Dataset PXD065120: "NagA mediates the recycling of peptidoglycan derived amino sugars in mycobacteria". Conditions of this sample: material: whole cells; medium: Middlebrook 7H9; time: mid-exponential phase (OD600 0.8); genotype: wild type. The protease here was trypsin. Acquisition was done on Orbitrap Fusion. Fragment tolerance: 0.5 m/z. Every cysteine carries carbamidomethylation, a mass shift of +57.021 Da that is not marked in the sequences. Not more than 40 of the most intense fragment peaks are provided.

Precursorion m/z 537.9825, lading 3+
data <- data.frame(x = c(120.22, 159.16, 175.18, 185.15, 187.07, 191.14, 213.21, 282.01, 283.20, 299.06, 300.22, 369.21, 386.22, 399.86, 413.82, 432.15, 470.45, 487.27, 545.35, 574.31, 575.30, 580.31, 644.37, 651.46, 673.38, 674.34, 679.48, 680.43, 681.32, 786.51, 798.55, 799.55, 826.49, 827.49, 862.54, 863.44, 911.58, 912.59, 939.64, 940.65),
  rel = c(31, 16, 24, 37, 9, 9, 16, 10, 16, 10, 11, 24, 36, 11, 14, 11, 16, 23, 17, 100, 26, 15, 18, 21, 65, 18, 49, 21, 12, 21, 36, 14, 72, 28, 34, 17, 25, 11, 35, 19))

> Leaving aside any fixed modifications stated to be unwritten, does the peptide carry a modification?
No modification to report.

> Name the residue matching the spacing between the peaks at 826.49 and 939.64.
The separation is 113.15, consistent with leucine or isoleucine (L/I) at residue mass 113.08.

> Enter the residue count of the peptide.
It has 15 residues.

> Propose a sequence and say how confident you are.
VLRPGGVFLVSTPNR [99%]

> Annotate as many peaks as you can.
175.18 (y1), 386.22 (y3), 487.27 (y4), 574.31 (y5), 673.38 (y6), 786.51 (y7), 545.35 (y10++), 213.21 (b2), 580.31 (b6), 679.48 (b7), 826.49 (b8), 413.82 (b8++), 939.64 (b9), 470.45 (b9++), 185.15 (a2), 369.21 (b3 or y3-NH3), 120.22 (immonium F), 575.30 (y5 13C), 674.34 (y6 13C), 680.43 (b7 13C), 827.49 (b8 13C), 940.65 (b9 13C)

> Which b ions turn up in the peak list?
b2, b6, b7, b8 and b9.